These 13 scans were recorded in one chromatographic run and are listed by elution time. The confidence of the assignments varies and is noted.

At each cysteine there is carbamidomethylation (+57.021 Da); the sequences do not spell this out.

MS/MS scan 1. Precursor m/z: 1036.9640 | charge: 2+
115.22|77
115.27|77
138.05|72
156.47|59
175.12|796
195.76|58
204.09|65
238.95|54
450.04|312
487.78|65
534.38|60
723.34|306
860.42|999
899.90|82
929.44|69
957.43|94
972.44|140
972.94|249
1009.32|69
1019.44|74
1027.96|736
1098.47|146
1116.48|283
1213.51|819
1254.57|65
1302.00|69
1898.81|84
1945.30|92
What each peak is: 175.12: y1 +R; 860.42: y9; 723.34: y15(2+); 972.44: y21(2+); 1098.47: b12; 1213.51: b13 +D; 1898.81: b21; 957.43: y10-18; 899.90: y19-17(2+); 1027.96: p-18(2+); 972.94: y21(2+) M+1
Interpretation: EGAP[Oxidation]GAEGSP[Oxidation]GRDGSP[Oxidation]GAKGDR [0.35]

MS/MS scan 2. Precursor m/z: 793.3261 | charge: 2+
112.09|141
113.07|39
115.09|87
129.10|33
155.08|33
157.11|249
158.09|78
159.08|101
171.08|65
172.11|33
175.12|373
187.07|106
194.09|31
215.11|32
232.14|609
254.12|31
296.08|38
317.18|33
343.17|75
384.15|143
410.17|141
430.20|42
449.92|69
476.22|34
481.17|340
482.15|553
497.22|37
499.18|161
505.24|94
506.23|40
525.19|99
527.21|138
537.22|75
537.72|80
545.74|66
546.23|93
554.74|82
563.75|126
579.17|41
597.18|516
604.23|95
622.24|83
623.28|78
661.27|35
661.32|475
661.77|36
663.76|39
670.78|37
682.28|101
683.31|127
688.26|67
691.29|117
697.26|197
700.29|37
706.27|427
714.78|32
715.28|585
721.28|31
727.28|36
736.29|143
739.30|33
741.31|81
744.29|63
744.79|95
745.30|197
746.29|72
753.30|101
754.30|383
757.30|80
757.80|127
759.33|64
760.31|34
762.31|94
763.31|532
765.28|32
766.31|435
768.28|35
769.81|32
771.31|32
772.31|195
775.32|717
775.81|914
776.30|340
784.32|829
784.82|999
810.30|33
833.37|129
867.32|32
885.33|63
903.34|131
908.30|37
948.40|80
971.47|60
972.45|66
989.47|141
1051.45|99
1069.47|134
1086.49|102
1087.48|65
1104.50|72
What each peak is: 175.12: y1 +R; 232.14: y2 +G; 505.24: y5 +GSE; 661.32: y7 +GV; 989.47: y10 +GRD; 1104.50: y11 +D; 700.29: y14(2+) +TGD[Cation:Na]; 187.07: b2 +GE; 482.15: b5 +TGD[Cation:Na]; 597.18: b6 +D; 810.30: b8 +GR; 706.27: b15(2+); 157.11: y1-18; 158.09: y1-17; 215.11: y2-17; 343.17: y3-18; 430.20: y4-18; 759.33: y8-17; 971.47: y10-18; 972.45: y10-17; 1086.49: y11-18; 1087.48: y11-17; 691.29: y14-18(2+); 579.17: b6-18; 908.30: b9-17; 604.23: b13-18(2+); 697.26: b15-18(2+); 159.08: a2; 784.32: p-18(2+); 784.82: p-17(2+); 296.08: TGD[Cation:Na] internal; 112.09: Imm-R-17
Interpretation: GETGDDGRDGVGSEGR + a sodium ion in place of a proton (+21.982 Da) (site open) [0.90]
Protein: Collagen alpha-3(VI) chain (COL6A3, P12111); Organism: Homo sapiens

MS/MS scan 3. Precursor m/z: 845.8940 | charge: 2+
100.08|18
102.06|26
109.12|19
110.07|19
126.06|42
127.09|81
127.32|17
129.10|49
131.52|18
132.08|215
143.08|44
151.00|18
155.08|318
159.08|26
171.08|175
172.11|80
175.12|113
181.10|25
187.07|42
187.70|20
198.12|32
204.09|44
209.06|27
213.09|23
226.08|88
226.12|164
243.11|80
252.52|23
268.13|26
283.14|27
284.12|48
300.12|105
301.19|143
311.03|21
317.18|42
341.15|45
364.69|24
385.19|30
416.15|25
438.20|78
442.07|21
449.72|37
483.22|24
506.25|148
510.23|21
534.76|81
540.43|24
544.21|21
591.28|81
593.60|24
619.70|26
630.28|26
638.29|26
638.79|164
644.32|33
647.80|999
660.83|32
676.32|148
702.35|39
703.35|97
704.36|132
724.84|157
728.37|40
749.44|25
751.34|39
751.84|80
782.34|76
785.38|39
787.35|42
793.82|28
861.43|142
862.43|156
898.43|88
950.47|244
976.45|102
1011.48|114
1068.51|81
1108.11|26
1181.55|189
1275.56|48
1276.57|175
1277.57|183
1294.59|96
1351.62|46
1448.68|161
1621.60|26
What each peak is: 175.12: y1 +R; 728.37: y8; 785.38: y9 +G; 898.43: y10 +P[Oxidation]; 449.72: y10(2+); 1011.48: y11 +P[Oxidation]; 506.25: y11(2+); 1068.51: y12 +G; 534.76: y12(2+); 1181.55: y13 +P[Oxidation]; 591.28: y13(2+); 1294.59: y14 +P[Oxidation]; 647.80: y14(2+); 1351.62: y15 +G; 676.32: y15(2+); 1448.68: y16 +P; 724.84: y16(2+); 243.11: b2 +NQ; 510.23: b5 +PGP[Oxidation]; 1277.57: y14-17; 638.79: y14-18(2+); 226.08: b2-17; 127.09: PG-28 internal; 143.08: GP[Oxidation]-28 internal; 155.08: PG internal; 159.08: SA internal; 171.08: GP[Oxidation] internal; 198.12: QP-28 internal; 226.12: QP internal; 268.13: PGP[Oxidation] internal; 283.14: QPG internal; 284.12: GP[Oxidation]P[Oxidation] internal; 341.15: GP[Oxidation]P[Oxidation]G internal; 438.20: PGP[Oxidation]P[Oxidation]G internal
Interpretation: NQPGP[Oxidation]P[Oxidation]GP[Oxidation]P[Oxidation]GPP[Oxidation]GSAGAR [0.70]

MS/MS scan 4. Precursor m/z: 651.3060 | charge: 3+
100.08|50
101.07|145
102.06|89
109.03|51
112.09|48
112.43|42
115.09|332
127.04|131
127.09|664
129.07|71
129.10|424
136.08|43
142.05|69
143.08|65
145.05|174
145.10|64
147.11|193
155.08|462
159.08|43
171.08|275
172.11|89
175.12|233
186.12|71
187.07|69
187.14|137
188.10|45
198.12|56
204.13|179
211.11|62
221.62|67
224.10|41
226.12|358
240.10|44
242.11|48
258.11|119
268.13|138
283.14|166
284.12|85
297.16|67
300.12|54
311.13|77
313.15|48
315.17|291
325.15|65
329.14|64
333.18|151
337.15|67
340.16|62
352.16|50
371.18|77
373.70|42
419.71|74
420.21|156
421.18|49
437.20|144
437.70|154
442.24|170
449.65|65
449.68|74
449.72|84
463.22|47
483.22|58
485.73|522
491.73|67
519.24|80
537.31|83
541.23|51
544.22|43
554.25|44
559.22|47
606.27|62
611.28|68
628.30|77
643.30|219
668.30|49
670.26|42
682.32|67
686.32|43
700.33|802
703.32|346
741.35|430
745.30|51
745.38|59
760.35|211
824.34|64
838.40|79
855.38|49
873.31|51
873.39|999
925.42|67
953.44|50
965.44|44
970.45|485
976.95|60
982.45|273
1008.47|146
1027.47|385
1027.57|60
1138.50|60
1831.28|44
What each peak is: 175.12: y1 +R; 442.24: y4 +P[Oxidation]GP; 221.62: y4(2+); 628.30: y6 +GE; 741.35: y7 +P[Oxidation]; 371.18: y7(2+); 186.12: b2 +KG; 315.17: b3 +E; 554.25: y5-17; 611.28: y6-17; 297.16: b3-18; 682.32: b14-18(2+); 102.06: Imm-E; 112.09: Imm-R-17
Interpretation: KGEKGEP[Oxidation]ADP[Oxidation]GP[Oxidation]P[Oxidation]GEP[Oxidation]GPR [0.35]

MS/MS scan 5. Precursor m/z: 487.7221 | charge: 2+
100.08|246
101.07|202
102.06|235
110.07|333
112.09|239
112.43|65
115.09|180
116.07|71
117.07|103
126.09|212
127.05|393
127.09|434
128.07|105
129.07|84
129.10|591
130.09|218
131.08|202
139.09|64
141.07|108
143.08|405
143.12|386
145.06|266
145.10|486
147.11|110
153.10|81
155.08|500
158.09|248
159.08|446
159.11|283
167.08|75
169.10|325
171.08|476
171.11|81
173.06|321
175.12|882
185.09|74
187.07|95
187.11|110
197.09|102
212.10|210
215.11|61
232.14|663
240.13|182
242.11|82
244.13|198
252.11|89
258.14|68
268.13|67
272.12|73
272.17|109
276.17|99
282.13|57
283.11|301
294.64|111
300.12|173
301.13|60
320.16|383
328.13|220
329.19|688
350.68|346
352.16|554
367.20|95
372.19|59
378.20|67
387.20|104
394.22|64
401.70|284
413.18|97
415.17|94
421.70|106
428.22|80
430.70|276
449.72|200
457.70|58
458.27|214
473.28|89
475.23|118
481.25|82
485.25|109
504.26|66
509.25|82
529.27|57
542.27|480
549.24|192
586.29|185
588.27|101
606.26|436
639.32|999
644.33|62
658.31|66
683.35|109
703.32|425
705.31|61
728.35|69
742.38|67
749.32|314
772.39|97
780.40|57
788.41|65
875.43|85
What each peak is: 175.12: y1 +R; 549.24: y5; 606.26: y6 +G; 703.32: y7 +P; 352.16: y7(2+); 401.70: y8(2+) +V; 173.06: b2 +DG; 272.12: b3 +V; 158.09: y1-17; 428.22: y4-64; 485.25: y5-64; 542.27: y6-64; 639.32: y7-64; 320.16: y7-64(2+); 421.70: y9-17(2+); 145.06: a2; 244.13: a3; 112.09: Imm-R-17
Interpretation: DGVPGGP[Oxidation]GM[Oxidation]R [0.60]

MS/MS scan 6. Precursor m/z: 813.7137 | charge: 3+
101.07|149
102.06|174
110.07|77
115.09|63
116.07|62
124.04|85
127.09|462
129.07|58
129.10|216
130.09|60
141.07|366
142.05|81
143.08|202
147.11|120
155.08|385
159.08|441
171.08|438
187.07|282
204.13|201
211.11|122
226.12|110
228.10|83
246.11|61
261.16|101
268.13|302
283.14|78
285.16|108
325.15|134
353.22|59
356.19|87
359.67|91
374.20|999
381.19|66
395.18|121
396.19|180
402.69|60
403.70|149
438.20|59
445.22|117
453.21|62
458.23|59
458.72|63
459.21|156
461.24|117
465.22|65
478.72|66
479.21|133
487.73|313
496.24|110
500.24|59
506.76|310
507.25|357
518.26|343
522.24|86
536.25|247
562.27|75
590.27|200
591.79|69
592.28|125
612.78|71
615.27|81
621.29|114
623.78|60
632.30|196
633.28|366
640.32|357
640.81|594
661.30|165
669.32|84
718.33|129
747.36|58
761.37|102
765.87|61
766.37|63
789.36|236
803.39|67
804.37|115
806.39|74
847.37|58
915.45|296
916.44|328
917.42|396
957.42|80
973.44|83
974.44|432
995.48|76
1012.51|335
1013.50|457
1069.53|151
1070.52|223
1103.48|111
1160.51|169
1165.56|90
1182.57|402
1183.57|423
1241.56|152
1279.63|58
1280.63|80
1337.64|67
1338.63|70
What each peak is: 147.11: y1 +K; 204.13: y2 +G; 261.16: y3 +G; 374.20: y4 +P[Oxidation]; 461.24: y5 +S; 518.26: y6 +G; 632.30: y7 +N; 915.45: y10 +P[Oxidation]GI; 458.23: y10(2+); 1012.51: y11 +P; 506.76: y11(2+); 1069.53: y12 +G; 1182.57: y13 +P[Oxidation]; 591.79: y13(2+); 1279.63: y14 +P; 640.32: y14(2+); 1070.52: y24(2+); 187.07: b2 +GE; 847.37: b9; 1103.48: b12 +GAQ; 1160.51: b13 +G; 129.10: y1-18; 130.09: y1-17; 356.19: y4-18; 500.24: y6-18; 615.27: y7-17; 995.48: y11-17; 1165.56: y13-17; 957.42: b11-18; 479.21: b11-18(2+); 159.08: a2; 228.10: P[Oxidation]GG internal; 268.13: P[Oxidation]GP internal; 283.14: GPQ internal; 285.16: GIN internal; 325.15: GPP[Oxidation]G internal; 396.19: P[Oxidation]GPQ internal; 438.20: P[Oxidation]GPP[Oxidation]G internal; 453.21: P[Oxidation]GPQG internal; 590.27: P[Oxidation]GPQGH internal; 101.07: Imm-Q; 102.06: Imm-E; 110.07: Imm-H; 1183.57: y13 M+1; 1280.63: y14 M+1
Interpretation: GEP[Oxidation]GPQGHAGAQGPP[Oxidation]GPP[Oxidation]GINGSP[Oxidation]GGK [0.70]

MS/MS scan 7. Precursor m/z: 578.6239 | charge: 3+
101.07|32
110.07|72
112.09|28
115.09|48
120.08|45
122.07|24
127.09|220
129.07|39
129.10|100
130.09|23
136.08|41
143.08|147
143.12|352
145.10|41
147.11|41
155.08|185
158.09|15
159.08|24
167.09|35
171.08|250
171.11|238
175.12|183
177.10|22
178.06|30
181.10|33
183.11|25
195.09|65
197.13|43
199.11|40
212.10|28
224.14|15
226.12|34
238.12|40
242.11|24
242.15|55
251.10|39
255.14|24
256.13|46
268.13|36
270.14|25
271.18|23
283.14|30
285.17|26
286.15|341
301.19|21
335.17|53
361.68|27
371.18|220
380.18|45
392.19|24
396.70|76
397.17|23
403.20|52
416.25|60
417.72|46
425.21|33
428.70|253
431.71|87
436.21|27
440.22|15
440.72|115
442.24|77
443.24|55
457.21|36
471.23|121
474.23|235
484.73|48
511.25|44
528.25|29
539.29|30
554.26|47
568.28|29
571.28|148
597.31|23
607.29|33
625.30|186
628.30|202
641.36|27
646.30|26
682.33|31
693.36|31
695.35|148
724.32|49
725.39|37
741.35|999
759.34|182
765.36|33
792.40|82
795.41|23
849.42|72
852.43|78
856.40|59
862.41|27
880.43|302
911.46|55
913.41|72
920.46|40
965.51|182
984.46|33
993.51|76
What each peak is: 175.12: y1 +R; 181.10: y3(2+) +GE; 474.23: y4 +P[Oxidation]; 571.28: y5 +P; 286.15: y5(2+); 628.30: y6 +G; 741.35: y7 +P[Oxidation]; 371.18: y7(2+); 911.46: y9 +GL; 129.07: b2 +GA; 285.17: b3 +R; 471.23: b5 +GE; 568.28: b6 +P; 625.30: b7 +G; 361.68: b8(2+) +P; 880.43: b10 +TG; 440.72: b10(2+); 993.51: b11 +L; 158.09: y1-17; 457.21: y4-17; 554.26: y5-17; 724.32: y7-17; 607.29: b7-18; 403.20: b9-18(2+); 862.41: b10-18; 431.71: b10-18(2+); 101.07: a2; 443.24: a5; 597.31: a7; 852.43: a10; 965.51: a11; 127.09: PG-28 internal; 143.08: P[Oxidation]G-28 internal; 143.12: GL-28 internal; 155.08: PG internal; 159.08: TG internal; 171.08: P[Oxidation]G internal; 171.11: GL internal; 199.11: PT internal; 238.12: GPT-18 internal; 256.13: GPT internal; 268.13: P[Oxidation]GP internal; 397.17: PP[Oxidation]GE internal; 440.22: RGEP internal; 112.09: Imm-R-17
Interpretation: GARGEPGPTGLP[Oxidation]GPP[Oxidation]GER [0.75]

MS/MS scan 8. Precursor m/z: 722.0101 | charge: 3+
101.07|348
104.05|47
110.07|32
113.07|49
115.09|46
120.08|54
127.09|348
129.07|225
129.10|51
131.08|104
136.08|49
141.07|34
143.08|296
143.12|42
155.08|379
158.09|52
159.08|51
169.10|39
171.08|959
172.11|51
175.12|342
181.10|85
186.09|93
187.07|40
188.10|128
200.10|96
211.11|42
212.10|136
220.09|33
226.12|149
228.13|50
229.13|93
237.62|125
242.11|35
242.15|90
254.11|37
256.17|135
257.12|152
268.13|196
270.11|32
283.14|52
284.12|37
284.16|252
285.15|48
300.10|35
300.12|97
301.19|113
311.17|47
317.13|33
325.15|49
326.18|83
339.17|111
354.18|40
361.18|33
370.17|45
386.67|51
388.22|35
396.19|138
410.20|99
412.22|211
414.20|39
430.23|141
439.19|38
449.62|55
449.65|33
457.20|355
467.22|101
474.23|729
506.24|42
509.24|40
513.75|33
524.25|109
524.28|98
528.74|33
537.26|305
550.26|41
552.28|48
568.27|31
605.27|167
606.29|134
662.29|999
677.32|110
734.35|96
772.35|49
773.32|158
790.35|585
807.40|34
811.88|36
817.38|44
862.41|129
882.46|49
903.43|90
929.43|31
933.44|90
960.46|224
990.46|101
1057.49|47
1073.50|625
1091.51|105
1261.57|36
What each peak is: 175.12: y1 +R; 361.18: y3 +GE; 181.10: y3(2+); 474.23: y4 +P[Oxidation]; 237.62: y4(2+); 605.27: y5 +M; 662.29: y6 +G; 790.35: y7 +Q; 903.43: y8 +L; 960.46: y9 +G; 1073.50: y10 +P[Oxidation]; 537.26: y10(2+); 129.07: b2 +GA; 200.10: b3 +A; 257.12: b4 +G; 354.18: b5 +P; 467.22: b6 +P[Oxidation]; 524.25: b7 +G; 734.35: b9 +PP[Oxidation]; 862.41: b11 +GA; 933.44: b12 +A; 990.46: b13 +G; 1091.51: b14 +T; 158.09: y1-17; 457.20: y4-17; 773.32: y7-17; 386.67: y7-18(2+); 528.74: y10-17(2+); 811.88: y17-18(2+); 506.24: b7-18; 101.07: a2; 172.11: a3; 229.13: a4; 326.18: a5; 115.09: AA-28 internal; 127.09: GP-28 internal; 131.08: GT-28 internal; 141.07: GT-18 internal; 143.08: AA internal; 155.08: GP internal; 159.08: GT internal; 171.08: P[Oxidation]G internal; 186.09: QG internal; 187.07: GE internal; 211.11: PP[Oxidation] internal; 226.12: AGP internal; 242.11: P[Oxidation]GA internal; 242.15: LQ internal; 268.13: GPP[Oxidation] internal; 284.16: P[Oxidation]GL internal; 300.12: P[Oxidation]GE internal; 317.13: QGM internal; 325.15: GPP[Oxidation]G internal; 339.17: AGPP[Oxidation] internal; 370.17: P[Oxidation]GAAG internal; 410.20: PP[Oxidation]GAA internal; 412.22: P[Oxidation]GLQ internal; 509.24: P[Oxidation]GPP[Oxidation]GA internal; 104.05: Imm-M
Interpretation: GAAGPP[Oxidation]GPP[Oxidation]GAAGTP[Oxidation]GLQGMP[Oxidation]GER [0.65]

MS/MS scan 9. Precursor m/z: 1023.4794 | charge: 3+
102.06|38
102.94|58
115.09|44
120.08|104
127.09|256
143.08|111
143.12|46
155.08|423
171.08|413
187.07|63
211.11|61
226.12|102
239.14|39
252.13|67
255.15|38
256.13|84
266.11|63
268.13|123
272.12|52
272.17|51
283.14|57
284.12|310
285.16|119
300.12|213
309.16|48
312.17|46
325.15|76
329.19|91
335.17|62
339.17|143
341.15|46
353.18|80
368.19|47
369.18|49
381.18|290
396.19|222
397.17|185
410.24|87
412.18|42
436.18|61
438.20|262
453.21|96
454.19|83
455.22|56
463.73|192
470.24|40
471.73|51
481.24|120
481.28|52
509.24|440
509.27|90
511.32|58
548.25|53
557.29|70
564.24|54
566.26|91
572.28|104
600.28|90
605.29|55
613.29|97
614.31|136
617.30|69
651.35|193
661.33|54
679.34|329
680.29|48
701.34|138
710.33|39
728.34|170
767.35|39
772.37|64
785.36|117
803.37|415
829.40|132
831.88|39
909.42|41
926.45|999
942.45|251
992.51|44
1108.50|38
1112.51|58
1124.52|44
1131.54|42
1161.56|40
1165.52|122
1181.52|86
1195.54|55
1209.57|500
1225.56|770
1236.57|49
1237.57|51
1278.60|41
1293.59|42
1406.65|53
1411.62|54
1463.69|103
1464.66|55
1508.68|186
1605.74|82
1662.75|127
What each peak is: 272.17: y2 +PR; 329.19: y3 +G; 557.29: y5 +PM; 614.31: y6 +G; 701.34: y7 +S; 772.37: y8 +A; 829.40: y9 +G; 926.45: y10 +P; 463.73: y10(2+); 1112.51: y12 +GE; 1225.56: y13 +P[Oxidation]; 613.29: y13(2+); 1411.62: y15 +GE; 1508.68: y16 +P; 1605.74: y17 +P; 803.37: y17(2+); 1662.75: y18 +G; 831.88: y18(2+); 1195.54: y25(2+); 679.34: b8; 1131.54: b13; 1278.60: b14 +F; 1463.69: b16 +QG; 255.15: y2-17; 312.17: y3-17; 909.42: y10-17; 548.25: y12-17(2+); 661.33: b8-18; 143.12: a2; 651.35: a8; 226.12: PGA internal; 252.13: GPP internal; 266.11: PGE-18 internal; 268.13: P[Oxidation]GP internal; 283.14: GPQ internal; 284.12: PGE internal; 300.12: GEP[Oxidation] internal; 309.16: GPPG internal; 325.15: GPP[Oxidation]G internal; 339.17: PP[Oxidation]GA internal; 341.15: GEPG internal; 381.18: P[Oxidation]GPP[Oxidation] internal; 396.19: P[Oxidation]GPQ internal; 397.17: PGEP[Oxidation] internal; 412.18: P[Oxidation]GAP[Oxidation]G internal; 438.20: P[Oxidation]GPP[Oxidation]G internal; 453.21: P[Oxidation]GPQG internal; 454.19: PGEP[Oxidation]G internal; 509.24: P[Oxidation]GPP[Oxidation]GA internal; 600.28: P[Oxidation]GPQGF internal; 102.06: Imm-E; 120.08: Imm-F
Interpretation: GLP[Oxidation]GPP[Oxidation]GAP[Oxidation]GPQGFQGPPGEP[Oxidation]GEPGASGPMGPR [0.65]; or GLP[Oxidation]GPP[Oxidation]GAP[Oxidation]GPQGFQGPP[Oxidation]GEPGEPGASGPMGPR [0.05]

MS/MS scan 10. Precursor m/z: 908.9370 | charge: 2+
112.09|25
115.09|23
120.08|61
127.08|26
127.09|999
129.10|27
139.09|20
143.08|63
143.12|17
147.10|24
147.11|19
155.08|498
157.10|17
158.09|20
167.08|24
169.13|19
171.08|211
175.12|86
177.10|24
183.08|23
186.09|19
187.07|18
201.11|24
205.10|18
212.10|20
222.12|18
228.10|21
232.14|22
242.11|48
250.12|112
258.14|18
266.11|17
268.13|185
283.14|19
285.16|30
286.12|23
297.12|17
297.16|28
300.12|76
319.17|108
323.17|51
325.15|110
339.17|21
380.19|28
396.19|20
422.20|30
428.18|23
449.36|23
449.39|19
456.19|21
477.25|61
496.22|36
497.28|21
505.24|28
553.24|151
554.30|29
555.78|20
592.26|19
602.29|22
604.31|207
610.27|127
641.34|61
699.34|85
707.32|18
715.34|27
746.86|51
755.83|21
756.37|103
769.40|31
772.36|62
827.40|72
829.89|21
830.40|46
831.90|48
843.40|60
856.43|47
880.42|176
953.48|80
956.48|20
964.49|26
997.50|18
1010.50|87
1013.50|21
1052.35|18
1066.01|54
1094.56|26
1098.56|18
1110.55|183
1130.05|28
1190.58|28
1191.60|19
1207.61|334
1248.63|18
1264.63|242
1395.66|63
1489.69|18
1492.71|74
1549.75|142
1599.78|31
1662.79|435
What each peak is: 175.12: y1 +R; 232.14: y2 +G; 319.17: y3 +S; 505.24: y5 +GE; 602.29: y6 +P; 699.34: y7 +P; 756.37: y8 +G; 827.40: y9 +A; 997.50: y11 +GL; 1110.55: y12 +P[Oxidation]; 555.78: y12(2+); 1207.61: y13 +P; 604.31: y13(2+); 1264.63: y14 +G; 1395.66: y15 +M; 1492.71: y16 +P; 746.86: y16(2+); 1549.75: y17 +G; 1662.79: y18 +P[Oxidation]; 831.90: y18(2+); 880.42: y19(2+) +P; 155.08: b2 +GP; 268.13: b3 +P[Oxidation]; 325.15: b4 +G; 422.20: b5 +P; 553.24: b6 +M; 610.27: b7 +G; 707.32: b8 +P; 158.09: y1-17; 1190.58: y13-17; 250.12: b3-18; 592.26: b7-18; 127.09: a2; 297.16: a4; 143.08: P[Oxidation]G-28 internal; 171.08: P[Oxidation]G internal; 187.07: GE internal; 286.12: GPM internal; 323.17: AGPP internal; 428.18: PGESG internal; 456.19: P[Oxidation]GPMG internal; 496.22: PP[Oxidation]GPM internal; 112.09: Imm-R-17
Interpretation: GPP[Oxidation]GPMGPP[Oxidation]GLAGPPGESGR [0.40]; or GPP[Oxidation]GPMGPPGLAGP[Oxidation]PGESGR [0.20]; or GPP[Oxidation]GPMGPPGLAGPP[Oxidation]GESGR [0.15]

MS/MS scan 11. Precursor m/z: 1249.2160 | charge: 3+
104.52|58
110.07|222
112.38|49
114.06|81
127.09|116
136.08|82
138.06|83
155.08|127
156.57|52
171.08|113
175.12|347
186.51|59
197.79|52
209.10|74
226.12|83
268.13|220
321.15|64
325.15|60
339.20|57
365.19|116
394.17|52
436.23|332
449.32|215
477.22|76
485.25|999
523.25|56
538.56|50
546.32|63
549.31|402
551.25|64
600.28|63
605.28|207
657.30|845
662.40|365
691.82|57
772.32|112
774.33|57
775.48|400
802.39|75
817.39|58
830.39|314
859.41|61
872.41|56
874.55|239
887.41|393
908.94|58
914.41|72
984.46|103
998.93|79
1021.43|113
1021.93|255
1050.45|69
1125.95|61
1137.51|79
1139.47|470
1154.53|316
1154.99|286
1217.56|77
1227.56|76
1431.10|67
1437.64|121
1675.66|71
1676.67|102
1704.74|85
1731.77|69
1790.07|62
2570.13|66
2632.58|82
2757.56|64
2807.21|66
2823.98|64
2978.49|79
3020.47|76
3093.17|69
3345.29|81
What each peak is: 175.12: y1 +R; 485.25: y3 +FY; 600.28: y4 +D; 657.30: y5 +G; 772.32: y6 +D; 1139.47: y9 +FGY; 1675.66: y15; 1021.43: y19(2+); 1154.99: y22(2+) +PP[Oxidation]G; 155.08: b2 +GP; 477.22: b5 +QGH; 605.28: b6 +Q; 830.39: b9 +GPA; 887.41: b10 +G; 984.46: b11 +P; 1154.53: b13 +P[Oxidation]G; 1437.64: b16 +P[Oxidation]P[Oxidation]G; 321.15: y2-17; 1137.51: b13-17; 127.09: a2; 802.39: a9; 171.08: P[Oxidation]G internal; 226.12: PQ internal; 268.13: GPP[Oxidation] internal; 325.15: GPP[Oxidation]G internal; 551.25: PP[Oxidation]GP[Oxidation]P[Oxidation]G internal; 110.07: Imm-H; 136.08: Imm-Y; 1021.93: y19(2+) M+1; 1676.67: y15 M+1
Interpretation: GPQGHQGPAGPP[Oxidation]GP[Oxidation]P[Oxidation]GPP[Oxidation]GP[Oxidation]PGVSGGGYDFGYDGDFYR [0.20]; or GPQGHQGPAGPP[Oxidation]GP[Oxidation]P[Oxidation]GP[Oxidation]PGPP[Oxidation]GVSGGGYDFGYDGDFYR [0.20]

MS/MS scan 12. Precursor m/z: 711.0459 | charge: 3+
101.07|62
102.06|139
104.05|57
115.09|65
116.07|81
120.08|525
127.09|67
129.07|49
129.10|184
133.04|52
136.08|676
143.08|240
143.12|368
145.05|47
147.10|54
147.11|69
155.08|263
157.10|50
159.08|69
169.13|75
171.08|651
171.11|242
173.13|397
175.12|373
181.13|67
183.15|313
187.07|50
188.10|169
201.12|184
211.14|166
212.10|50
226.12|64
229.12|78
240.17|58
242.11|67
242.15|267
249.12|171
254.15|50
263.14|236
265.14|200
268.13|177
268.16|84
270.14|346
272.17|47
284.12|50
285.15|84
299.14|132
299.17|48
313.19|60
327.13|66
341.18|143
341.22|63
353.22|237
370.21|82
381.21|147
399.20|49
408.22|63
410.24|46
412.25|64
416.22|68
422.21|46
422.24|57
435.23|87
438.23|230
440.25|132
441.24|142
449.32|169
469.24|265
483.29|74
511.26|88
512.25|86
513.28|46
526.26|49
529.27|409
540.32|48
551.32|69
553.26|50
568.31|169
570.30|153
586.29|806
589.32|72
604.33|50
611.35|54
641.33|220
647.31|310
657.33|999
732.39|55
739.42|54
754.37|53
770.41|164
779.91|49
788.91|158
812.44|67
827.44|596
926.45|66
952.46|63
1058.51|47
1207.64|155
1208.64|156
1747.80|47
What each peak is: 175.12: y1 +R; 416.22: y4 +P[Oxidation]GA; 529.27: y5 +P[Oxidation]; 265.14: y5(2+); 586.29: y6 +G; 657.33: y7 +A; 770.41: y8 +I; 827.44: y9 +G; 1207.64: y13; 604.33: y13(2+); 171.11: b2 +GL; 341.18: b4 +P[Oxidation]G; 440.25: b5 +V; 568.31: b7 +AG; 399.20: y4-17; 512.25: y5-17; 422.24: b5-18; 143.12: a2; 313.19: a4; 412.25: a5; 540.32: a7; 242.11: AGP[Oxidation] internal; 242.15: GIA internal; 268.13: P[Oxidation]GP internal; 268.16: GPL internal; 270.14: P[Oxidation]GV internal; 284.12: GP[Oxidation]P[Oxidation] internal; 285.15: GVAG internal; 299.17: VAGA internal; 381.21: P[Oxidation]GPL internal; 438.23: P[Oxidation]GPLG internal; 469.24: P[Oxidation]GVAGA internal; 551.32: P[Oxidation]GPLGI internal; 102.06: Imm-E; 1208.64: y13 M+1
Interpretation: GLP[Oxidation]GVAGAVGEP[Oxidation]GPLGIAGP[Oxidation]P[Oxidation]GAR [0.70]

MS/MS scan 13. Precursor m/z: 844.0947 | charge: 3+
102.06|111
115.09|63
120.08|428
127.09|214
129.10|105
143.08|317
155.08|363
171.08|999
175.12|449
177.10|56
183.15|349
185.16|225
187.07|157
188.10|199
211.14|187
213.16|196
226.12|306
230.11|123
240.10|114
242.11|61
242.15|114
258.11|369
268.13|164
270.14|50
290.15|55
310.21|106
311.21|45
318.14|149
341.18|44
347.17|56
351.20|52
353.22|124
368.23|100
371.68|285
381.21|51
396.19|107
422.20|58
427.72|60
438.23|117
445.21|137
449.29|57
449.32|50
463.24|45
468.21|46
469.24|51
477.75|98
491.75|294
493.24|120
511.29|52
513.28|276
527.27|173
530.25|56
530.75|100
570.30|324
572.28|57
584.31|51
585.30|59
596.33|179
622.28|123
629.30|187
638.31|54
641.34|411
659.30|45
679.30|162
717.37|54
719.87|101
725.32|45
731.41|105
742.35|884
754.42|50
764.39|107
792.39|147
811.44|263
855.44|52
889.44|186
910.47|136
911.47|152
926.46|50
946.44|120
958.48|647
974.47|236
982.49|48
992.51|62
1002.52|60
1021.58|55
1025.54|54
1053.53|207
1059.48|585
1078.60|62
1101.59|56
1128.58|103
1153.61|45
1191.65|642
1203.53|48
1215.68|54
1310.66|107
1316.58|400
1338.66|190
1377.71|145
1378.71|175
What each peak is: 175.12: y1 +R; 347.17: y3 +GD; 572.28: y5 +PQ; 629.30: y6 +G; 742.35: y7 +P[Oxidation]; 371.68: y7(2+); 445.21: y8(2+) +F; 946.44: y9 +G; 1059.48: y10 +P[Oxidation]; 530.25: y10(2+); 1203.53: y12 +GS; 1316.58: y13 +P[Oxidation]; 213.16: b2 +IV; 310.21: b3 +P; 1101.59: b12; 725.32: y7-17; 185.16: a2; 226.12: PGA internal; 240.10: GAE-18 internal; 258.11: GAE internal; 268.13: P[Oxidation]GP internal; 318.14: P[Oxidation]GF internal; 341.18: GLP[Oxidation]G internal; 381.21: PLP[Oxidation]G internal; 396.19: P[Oxidation]GPQ internal; 422.20: P[Oxidation]GPPG internal; 493.24: P[Oxidation]GPPGA internal; 102.06: Imm-E; 120.08: Imm-F
Interpretation: IVPLP[Oxidation]GPPGAEGLP[Oxidation]GSP[Oxidation]GFP[Oxidation]GPQGDR [0.35]; or IVPLPGPP[Oxidation]GAEGLP[Oxidation]GSP[Oxidation]GFP[Oxidation]GPQGDR [0.35]

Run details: In terms of species, the sample is from Homo sapiens. The sample: material: normal palmar fascia explant tissue; clinical group: normal (carpal tunnel surgery control). The proteins had been digested by trypsin. Spectrometer: Q Exactive.